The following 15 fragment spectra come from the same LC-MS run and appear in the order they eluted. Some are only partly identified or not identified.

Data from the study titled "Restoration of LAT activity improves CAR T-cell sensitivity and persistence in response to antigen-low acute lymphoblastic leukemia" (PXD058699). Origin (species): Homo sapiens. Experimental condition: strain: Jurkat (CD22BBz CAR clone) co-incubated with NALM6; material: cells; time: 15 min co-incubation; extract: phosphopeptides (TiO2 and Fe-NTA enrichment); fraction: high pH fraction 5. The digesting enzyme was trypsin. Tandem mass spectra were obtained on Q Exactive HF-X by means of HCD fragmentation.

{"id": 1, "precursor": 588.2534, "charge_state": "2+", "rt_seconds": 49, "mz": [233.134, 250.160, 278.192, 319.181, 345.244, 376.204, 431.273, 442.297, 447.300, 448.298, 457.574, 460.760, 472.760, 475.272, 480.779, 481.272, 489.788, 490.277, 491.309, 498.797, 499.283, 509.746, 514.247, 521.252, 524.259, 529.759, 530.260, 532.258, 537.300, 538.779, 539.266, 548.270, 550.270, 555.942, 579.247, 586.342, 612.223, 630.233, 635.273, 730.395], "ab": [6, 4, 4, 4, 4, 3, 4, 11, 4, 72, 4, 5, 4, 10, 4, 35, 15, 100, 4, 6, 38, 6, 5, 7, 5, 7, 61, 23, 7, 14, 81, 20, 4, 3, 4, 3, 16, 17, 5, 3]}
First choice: SR[Label:13C(6)]S[Phospho]GSS[Phospho]PGLR[Label:13C(6)] [fair, 75%]; else SR[Label:13C(6)]S[Phospho]GS[Phospho]SPGLR[Label:13C(6)] [speculative, 5%]; else SR[Label:13C(6)]SGS[Phospho]S[Phospho]PGLR[Label:13C(6)] [speculative, 5%]
The fragments leave the site open.
Fragment annotation (first sequence): 233.13 is b2-NH3, 250.16 is b2, 319.18 is b3-H3PO4, 376.20 is b4-H3PO4, 431.27 is y4-NH3, 448.30 is y4, 539.27 is prec-H3PO4^2, 579.25 is prec-H2O^2, 630.23 is b6-H3PO4

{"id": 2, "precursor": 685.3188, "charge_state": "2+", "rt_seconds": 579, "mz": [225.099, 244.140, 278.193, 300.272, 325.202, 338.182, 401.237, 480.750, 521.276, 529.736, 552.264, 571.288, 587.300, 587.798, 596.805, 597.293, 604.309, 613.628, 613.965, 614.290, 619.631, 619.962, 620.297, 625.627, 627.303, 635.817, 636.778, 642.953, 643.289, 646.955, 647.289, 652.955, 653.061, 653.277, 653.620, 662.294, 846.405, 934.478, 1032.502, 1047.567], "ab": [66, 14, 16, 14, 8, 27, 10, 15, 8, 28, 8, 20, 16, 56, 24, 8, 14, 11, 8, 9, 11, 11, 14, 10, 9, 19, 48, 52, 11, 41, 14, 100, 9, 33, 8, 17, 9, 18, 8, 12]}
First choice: SHIS[Phospho]DQSPLSSK[Label:2H(4)] [speculative, 30%]; else SHISDQS[Phospho]PLSSK[Label:2H(4)] [speculative, 15%]
The fragments leave the site open.
Fragment annotation (first sequence): 225.10 is b2, 325.20 is y3, 338.18 is b3, 934.48 is y9-H3PO4, 1047.57 is y10-H3PO4

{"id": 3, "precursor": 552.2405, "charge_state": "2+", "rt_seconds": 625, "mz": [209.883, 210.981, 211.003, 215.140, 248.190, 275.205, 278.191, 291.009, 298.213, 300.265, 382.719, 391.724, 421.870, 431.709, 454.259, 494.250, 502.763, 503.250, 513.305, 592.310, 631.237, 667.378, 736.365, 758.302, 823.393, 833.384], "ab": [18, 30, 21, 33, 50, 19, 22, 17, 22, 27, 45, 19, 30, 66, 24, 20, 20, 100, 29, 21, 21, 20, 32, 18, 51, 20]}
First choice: S[Phospho]LSGSSPC[Carbamidomethyl]PK[Label:2H(4)] [fair, 70%]
Fragment annotation: 248.19 is y2, 503.25 is prec-H3PO4^2, 592.31 is y5, 736.37 is y7, 758.30 is b8-H3PO4, 823.39 is y8

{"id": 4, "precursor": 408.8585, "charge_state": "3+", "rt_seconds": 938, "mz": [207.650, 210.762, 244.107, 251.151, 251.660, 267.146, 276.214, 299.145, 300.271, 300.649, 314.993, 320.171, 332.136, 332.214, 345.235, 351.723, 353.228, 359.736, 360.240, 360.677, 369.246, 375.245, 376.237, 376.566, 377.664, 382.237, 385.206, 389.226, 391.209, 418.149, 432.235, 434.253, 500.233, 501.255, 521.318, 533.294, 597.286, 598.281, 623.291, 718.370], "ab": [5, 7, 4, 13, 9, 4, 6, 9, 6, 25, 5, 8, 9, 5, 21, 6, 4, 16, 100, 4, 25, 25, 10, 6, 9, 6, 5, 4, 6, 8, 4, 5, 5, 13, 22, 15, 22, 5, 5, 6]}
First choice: IHS[Phospho]PIPDM[Oxidation]SK[Label:2H(4)] [firm, 99%]
Chemical formula: C49H78[2H]4N13O19PS
Calculated mass: 1223.5559 Da
Explained intensity: 16%
Fragment annotation: 251.15 is b2, 267.15 is y5-CH4SO^2, 299.15 is y5^2, 320.17 is b3-H3PO4, 385.21 is y3, 418.15 is b3, 500.23 is y4, 597.29 is y5

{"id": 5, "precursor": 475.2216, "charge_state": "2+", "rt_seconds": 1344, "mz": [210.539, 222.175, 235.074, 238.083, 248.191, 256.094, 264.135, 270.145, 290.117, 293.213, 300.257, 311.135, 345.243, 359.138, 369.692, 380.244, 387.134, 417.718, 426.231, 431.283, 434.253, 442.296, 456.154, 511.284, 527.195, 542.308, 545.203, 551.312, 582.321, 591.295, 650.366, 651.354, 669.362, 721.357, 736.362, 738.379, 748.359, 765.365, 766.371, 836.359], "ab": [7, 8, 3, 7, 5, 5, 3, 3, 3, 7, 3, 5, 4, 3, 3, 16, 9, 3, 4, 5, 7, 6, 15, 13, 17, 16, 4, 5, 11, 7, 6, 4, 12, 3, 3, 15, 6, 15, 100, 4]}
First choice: LS[Phospho]SAMSAAK[Label:2H(4)] [good, 95%]
Chemical formula: C35H61[2H]4N10O16PS
Calculated mass: 948.4289 Da
Explained intensity: 28%
Fragment annotation: 222.18 is y2, 270.15 is b3-H3PO4, 290.12 is SAM internal, 293.21 is y3, 369.69 is y8-H3PO4^2, 380.24 is y4, 426.23 is prec-H3PO4^2, 511.28 is y5, 582.32 is y6, 651.35 is y7-H2O, 669.36 is y7, 738.38 is y8-H3PO4, 836.36 is y8

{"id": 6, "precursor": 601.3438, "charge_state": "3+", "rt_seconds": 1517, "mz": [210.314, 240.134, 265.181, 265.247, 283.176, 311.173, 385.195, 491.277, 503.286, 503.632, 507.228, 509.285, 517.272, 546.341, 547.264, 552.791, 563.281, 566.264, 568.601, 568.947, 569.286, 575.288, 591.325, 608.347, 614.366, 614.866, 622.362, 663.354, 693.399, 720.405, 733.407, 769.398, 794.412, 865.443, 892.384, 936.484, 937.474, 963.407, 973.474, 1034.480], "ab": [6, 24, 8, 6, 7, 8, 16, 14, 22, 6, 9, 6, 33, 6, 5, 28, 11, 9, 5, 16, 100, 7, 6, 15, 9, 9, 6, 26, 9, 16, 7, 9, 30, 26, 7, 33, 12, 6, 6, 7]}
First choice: K[Label:2H(4)]K[Label:2H(4)]PDS[Phospho]PPK[Label:2H(4)]VLEPENK[Label:2H(4)] [good, 85%]
Chemical formula: C76H113[2H]16N20O27P
Calculated mass: 1801.0078 Da
Explained intensity: 19%
Fragment annotation: 265.18 is y2, 265.25 is b2, 491.28 is y4, 546.34 is b5-H3PO4, 614.37 is y11-H3PO4^2, 614.87 is y11-H3PO4^2 iso1, 663.35 is y11^2, 720.41 is y13-H3PO4^2, 733.41 is y6, 769.40 is y13^2

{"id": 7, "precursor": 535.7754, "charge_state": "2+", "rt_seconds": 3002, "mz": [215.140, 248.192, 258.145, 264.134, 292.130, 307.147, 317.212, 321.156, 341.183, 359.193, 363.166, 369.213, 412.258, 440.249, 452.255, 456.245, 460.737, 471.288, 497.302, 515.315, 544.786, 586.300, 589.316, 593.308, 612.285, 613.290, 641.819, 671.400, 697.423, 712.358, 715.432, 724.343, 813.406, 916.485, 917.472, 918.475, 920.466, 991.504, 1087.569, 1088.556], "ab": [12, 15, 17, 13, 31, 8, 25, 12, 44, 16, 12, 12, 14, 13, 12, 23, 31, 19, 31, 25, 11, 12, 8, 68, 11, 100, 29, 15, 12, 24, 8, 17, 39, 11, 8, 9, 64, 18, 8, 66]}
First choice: SGLTVPTS[Phospho]PK[Label:2H(4)] [good, 95%]
Chemical formula: C43H72[2H]4N11O18P
Calculated mass: 1069.5358 Da
Explained intensity: 36%
Fragment annotation: 248.19 is y2, 258.15 is b3, 307.15 is y5^2, 317.21 is y3-H3PO4, 341.18 is b4-H2O, 359.19 is b4, 440.25 is b5-H2O, 515.32 is y5-H3PO4, 613.29 is y5, 712.36 is y6, 715.43 is y7-H3PO4, 813.41 is y7

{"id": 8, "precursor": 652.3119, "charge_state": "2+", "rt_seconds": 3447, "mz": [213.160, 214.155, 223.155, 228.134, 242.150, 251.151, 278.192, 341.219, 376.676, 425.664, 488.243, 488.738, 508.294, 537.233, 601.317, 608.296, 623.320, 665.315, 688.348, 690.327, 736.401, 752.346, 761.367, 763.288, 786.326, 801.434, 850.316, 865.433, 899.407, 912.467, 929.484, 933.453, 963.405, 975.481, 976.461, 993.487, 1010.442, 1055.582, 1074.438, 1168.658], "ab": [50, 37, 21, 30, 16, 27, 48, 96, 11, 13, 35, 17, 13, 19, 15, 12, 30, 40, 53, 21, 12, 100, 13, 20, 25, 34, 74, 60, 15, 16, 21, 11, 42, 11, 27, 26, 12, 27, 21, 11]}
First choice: IVQISGNS[Phospho]M[Oxidation]PR[Label:13C(6)] [firm, 99%]
Chemical formula: C44[13C]6H89N16O20PS
Calculated mass: 1302.6099 Da
Explained intensity: 64%
Fragment annotation: 213.16 is b2, 214.16 is QI-CO internal, 228.13 is VQ internal, 242.15 is QI internal, 278.19 is y2, 341.22 is b3, 376.68 is y7-H3PO4^2, 425.66 is y7^2, 537.23 is y9-H2O^2, 608.30 is y5-H3PO4, 665.32 is y6-H3PO4, 752.35 is y7-H3PO4, 763.29 is y6, 786.33 is y7-CH4SO, 850.32 is y7, 865.43 is y8-H3PO4, 899.41 is y8-CH4SO, 963.41 is y8, 993.49 is y9-H3PO4, 1074.44 is y9-NH3

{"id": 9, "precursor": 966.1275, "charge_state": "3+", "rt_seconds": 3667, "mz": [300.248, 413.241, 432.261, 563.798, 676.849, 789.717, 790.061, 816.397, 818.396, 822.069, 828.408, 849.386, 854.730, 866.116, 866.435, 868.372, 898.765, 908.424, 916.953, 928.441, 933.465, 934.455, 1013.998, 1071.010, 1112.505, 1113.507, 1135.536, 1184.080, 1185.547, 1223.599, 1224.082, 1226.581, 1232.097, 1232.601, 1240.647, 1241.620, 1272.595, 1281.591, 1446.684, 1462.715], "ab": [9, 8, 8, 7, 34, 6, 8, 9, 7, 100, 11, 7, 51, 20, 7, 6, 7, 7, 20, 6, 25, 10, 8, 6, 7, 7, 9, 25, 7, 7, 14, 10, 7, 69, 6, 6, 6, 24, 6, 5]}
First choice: AMK[Label:2H(4)]PPGGESSNLFGS[Phospho]PEEATPSSR[Label:13C(6)]PNR[Label:13C(6)] [tentative, 60%]; else AMK[Label:2H(4)]PPGGESS[Phospho]NLFGSPEEATPSSR[Label:13C(6)]PNR[Label:13C(6)] [speculative, 15%]; else AMK[Label:2H(4)]PPGGES[Phospho]SNLFGSPEEATPSSR[Label:13C(6)]PNR[Label:13C(6)] [speculative, 10%]
The fragments leave the site open.
Fragment annotation (first sequence): 413.24 is y7^2, 432.26 is b4, 563.80 is y10^2, 676.85 is y12^2, 854.73 is y24^3, 898.77 is y25^3, 928.44 is b10-H2O, 933.47 is prec-H3PO4^3, 1014.00 is y19-H3PO4^2, 1135.54 is y22-H3PO4^2, 1184.08 is y23-H3PO4^2, 1232.60 is y24-H3PO4^2, 1272.60 is y24-H2O^2, 1281.59 is y24^2, 1446.68 is b15-H3PO4

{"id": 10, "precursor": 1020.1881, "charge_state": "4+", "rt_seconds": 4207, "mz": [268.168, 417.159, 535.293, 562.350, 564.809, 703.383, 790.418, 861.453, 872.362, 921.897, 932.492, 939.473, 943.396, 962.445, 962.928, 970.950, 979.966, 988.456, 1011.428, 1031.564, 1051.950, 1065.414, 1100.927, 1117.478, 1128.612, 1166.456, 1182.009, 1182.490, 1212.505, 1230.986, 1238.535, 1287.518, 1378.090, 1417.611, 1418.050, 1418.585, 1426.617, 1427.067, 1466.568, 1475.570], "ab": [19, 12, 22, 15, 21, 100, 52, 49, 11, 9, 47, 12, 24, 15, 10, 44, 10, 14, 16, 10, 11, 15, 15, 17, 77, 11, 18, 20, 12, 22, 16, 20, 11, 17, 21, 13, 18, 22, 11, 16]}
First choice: SR[Label:13C(6)]S[Phospho]PASAEAPGDSGER[Label:13C(6)]S[Phospho]EGEAMEIC[Carbamidomethyl]SEPVAASPAPAGER[Label:13C(6)] [tentative, 45%]; else SR[Label:13C(6)]S[Phospho]PASAEAPGDS[Phospho]GER[Label:13C(6)]SEGEAMEIC[Carbamidomethyl]SEPVAASPAPAGER[Label:13C(6)] [speculative, 35%]
The fragments leave the site open.
Fragment annotation (first sequence): 268.17 is PVA internal, 417.16 is b3, 535.29 is y5, 564.81 is y12^2, 703.38 is y7, 790.42 is y8, 861.45 is y9, 872.36 is b8, 932.49 is y10, 943.40 is b9, 1031.56 is y11, 1051.95 is b21-H3PO4^2, 1065.41 is b20^2, 1100.93 is b21^2, 1128.61 is y12, 1166.46 is b22^2, 1212.51 is b12, 1230.99 is b23^2, 1238.54 is b24-H3PO4^2, 1287.52 is b24^2, 1466.57 is b27-H2O^2, 1475.57 is b27^2

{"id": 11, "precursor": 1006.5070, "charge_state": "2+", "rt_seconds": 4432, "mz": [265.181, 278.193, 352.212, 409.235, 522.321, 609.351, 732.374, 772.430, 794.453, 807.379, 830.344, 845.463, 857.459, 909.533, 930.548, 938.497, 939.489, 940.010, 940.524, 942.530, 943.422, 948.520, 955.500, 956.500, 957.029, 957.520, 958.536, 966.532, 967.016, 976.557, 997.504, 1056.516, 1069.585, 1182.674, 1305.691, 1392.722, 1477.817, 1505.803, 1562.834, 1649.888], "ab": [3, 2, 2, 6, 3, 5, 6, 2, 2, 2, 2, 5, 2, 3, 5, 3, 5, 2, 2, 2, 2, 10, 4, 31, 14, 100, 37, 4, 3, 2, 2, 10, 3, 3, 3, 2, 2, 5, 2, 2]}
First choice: LSGS[Phospho]R[Label:13C(6)]QDLIPSYSLGSNK[Label:2H(4)] [good, 85%]; else LS[Phospho]GSR[Label:13C(6)]QDLIPSYSLGSNK[Label:2H(4)] [speculative, 10%]
The fragments leave the site open.
Chemical formula: C76[13C]6H133[2H]4N24O32P
Calculated mass: 2011.0021 Da
Explained intensity: 81%
Fragment annotation (first sequence): 265.18 is y2, 352.21 is y3, 409.24 is y4, 522.32 is y5, 609.35 is y6, 732.37 is b7-H3PO4, 794.45 is y14^2, 830.34 is b7, 845.46 is b8-H3PO4, 857.46 is y16-H3PO4^2, 938.50 is y9-H2O, 939.49 is y9-NH3, 943.42 is b8, 956.50 is y9, 957.52 is prec-H3PO4^2, 958.54 is b9-H3PO4, 997.50 is prec-H2O^2, 1056.52 is b9, 1069.59 is y10, 1182.67 is y11, 1305.69 is b12-H3PO4, 1392.72 is b13-H3PO4, 1505.80 is b14-H3PO4, 1562.83 is b15-H3PO4, 1649.89 is b16-H3PO4

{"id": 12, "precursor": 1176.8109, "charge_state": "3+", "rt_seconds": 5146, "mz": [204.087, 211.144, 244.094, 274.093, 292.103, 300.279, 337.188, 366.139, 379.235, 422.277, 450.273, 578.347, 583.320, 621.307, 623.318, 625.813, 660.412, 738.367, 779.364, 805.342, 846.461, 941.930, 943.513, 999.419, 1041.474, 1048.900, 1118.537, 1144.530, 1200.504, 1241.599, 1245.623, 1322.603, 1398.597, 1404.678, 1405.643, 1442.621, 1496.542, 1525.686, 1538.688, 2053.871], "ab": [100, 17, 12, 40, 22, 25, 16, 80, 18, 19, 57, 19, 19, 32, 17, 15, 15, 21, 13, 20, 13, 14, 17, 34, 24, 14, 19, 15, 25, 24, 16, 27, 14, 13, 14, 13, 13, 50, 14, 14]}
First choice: LPPAAPIADSENNNS[Phospho]T[Phospho]MASASEGEM[Oxidation]EC[Carbamidomethyl]GQELK[Label:2H(4)] [speculative, 30%]; else LPPAAPIADSENNNSTM[Oxidation]AS[Phospho]AS[Phospho]EGEMEC[Carbamidomethyl]GQELK[Label:2H(4)] [speculative, 25%]; else LPPAAPIADSENNNS[Phospho]TM[Oxidation]ASAS[Phospho]EGEMEC[Carbamidomethyl]GQELK[Label:2H(4)] [speculative, 10%]; else LPPAAPIADSENNNST[Phospho]M[Oxidation]ASAS[Phospho]EGEMEC[Carbamidomethyl]GQELK[Label:2H(4)] [speculative, 10%]
The fragments leave the site open.
Fragment annotation (first sequence): 211.14 is b2, 337.19 is PPAA internal, 379.24 is b4, 422.28 is a5, 450.27 is b5, 578.35 is y5, 660.41 is b7, 738.37 is y6, 846.46 is b9, 1200.50 is y10, 1398.60 is y12-H2O, 1404.68 is b14

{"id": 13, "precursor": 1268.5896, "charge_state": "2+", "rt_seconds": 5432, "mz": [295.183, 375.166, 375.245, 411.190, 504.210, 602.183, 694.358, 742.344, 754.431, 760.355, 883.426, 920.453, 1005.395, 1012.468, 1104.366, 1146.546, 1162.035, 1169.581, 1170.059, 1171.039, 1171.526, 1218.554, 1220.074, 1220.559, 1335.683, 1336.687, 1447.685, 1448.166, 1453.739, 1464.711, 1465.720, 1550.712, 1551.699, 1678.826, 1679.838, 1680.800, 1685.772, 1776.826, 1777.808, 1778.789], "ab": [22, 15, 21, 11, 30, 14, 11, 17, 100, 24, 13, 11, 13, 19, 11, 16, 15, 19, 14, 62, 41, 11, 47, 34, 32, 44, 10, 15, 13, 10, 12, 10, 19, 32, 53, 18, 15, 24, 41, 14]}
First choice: TPPDTTFPEPTC[Carbamidomethyl]LSAS[Phospho]PPNAPPR[Label:13C(6)] [tentative, 45%]; else TPPDTTFPEPTC[Carbamidomethyl]LS[Phospho]ASPPNAPPR[Label:13C(6)] [speculative, 15%]
The fragments leave the site open.
Fragment annotation (first sequence): 375.25 is y3, 411.19 is b4, 742.34 is b7-H2O, 754.43 is y7, 760.36 is b7, 1550.71 is y14, 1678.83 is y16-H3PO4, 1679.84 is y16-H3PO4 iso1, 1776.83 is y16

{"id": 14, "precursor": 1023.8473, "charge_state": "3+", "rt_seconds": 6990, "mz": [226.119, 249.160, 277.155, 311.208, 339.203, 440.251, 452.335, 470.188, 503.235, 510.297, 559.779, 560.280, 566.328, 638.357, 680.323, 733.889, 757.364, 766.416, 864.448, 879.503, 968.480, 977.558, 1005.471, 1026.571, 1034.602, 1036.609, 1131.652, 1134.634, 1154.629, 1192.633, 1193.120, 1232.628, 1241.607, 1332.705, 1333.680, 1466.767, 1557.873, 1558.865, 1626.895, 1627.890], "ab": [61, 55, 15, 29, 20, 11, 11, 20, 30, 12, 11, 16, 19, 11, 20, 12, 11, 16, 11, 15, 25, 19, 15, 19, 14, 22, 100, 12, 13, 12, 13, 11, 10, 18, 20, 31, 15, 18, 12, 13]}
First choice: LVSSAVS[Phospho]PSIIPQEDPSQQFLQQSLER[Label:13C(6)] [tentative, 45%]; else LVSS[Phospho]AVSPSIIPQEDPSQQFLQQSLER[Label:13C(6)] [speculative, 20%]; else LVS[Phospho]SAVSPSIIPQEDPSQQFLQQSLER[Label:13C(6)] [speculative, 15%]; else LVSSAVSPS[Phospho]IIPQEDPSQQFLQQSLER[Label:13C(6)] [speculative, 5%]
The fragments leave the site open.
Fragment annotation (first sequence): 339.20 is IPQ internal, 440.25 is y7^2, 470.19 is PQED internal, 510.30 is y4, 638.36 is y5, 733.89 is y12^2, 766.42 is y6, 879.50 is y7, 968.48 is y16^2, 1026.57 is y8, 1036.61 is b11-H3PO4, 1154.63 is y9, 1466.77 is y12

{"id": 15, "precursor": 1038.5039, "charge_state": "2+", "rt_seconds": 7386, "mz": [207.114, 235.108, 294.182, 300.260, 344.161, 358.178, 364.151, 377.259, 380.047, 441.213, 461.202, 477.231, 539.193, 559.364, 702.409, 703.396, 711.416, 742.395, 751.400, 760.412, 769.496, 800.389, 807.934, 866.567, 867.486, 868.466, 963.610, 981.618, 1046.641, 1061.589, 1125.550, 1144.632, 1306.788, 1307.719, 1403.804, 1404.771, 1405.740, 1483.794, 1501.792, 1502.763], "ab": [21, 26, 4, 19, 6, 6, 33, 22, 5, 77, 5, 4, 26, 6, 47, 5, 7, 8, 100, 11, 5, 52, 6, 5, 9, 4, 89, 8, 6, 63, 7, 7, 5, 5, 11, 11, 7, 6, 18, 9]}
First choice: SFELPPYT[Phospho]PPPILS[Phospho]PVR[Label:13C(6)] [firm, 98%]
Chemical formula: C86[13C]6H142N20O30P2
Calculated mass: 2074.9877 Da
Explained intensity: 65%
Fragment annotation: 207.11 is a2, 235.11 is b2, 358.18 is PPY internal, 364.15 is b3, 377.26 is y3, 477.23 is b4, 539.19 is PPYT[Phospho] internal, 559.36 is y5-H3PO4, 751.40 is y13-H3PO4^2, 769.50 is y7-H3PO4, 800.39 is y13^2, 807.93 is y14-H3PO4^2, 866.57 is y8-H3PO4, 867.49 is y7, 963.61 is y9-H3PO4, 1061.59 is y9, 1144.63 is y10-H3PO4, 1501.79 is y13-H3PO4